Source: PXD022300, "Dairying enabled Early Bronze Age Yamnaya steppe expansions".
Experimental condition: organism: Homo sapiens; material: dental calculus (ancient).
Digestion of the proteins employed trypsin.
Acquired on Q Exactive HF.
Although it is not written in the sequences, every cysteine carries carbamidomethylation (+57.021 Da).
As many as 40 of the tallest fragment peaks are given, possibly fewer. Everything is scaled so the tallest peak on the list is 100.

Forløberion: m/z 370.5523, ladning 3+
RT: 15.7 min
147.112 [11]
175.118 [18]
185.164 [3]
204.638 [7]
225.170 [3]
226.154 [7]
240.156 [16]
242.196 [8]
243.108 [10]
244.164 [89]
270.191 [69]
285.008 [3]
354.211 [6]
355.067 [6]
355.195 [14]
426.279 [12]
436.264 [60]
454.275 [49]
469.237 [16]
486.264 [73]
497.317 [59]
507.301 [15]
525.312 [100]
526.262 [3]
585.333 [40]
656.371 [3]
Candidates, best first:
1. RLPSAVNQPK (prob. 99%)
Precursor mass error: -0.2 ppm
Explained intensity: 94%
Precursor neutral mass: 1108.635 Da
Order not fixed by the main ion series: R1-L2, P3-S4, N7-Q8
Fragment assignments: b5 (525.312); y2 (244.164); y4 (486.264); b2 (270.191); b4-H2O (436.264); a5 (497.317); b4 (454.275); y5 (585.333); b3-H2O 2+ (175.118); y4-NH3 (469.237); b5-H2O (507.301); y3-NH3 (355.195); a4 (426.279); y1 (147.112); int NQ (243.108); a2 (242.196); y2-H2O (226.154); y3-H2O (354.211); y6 (656.371)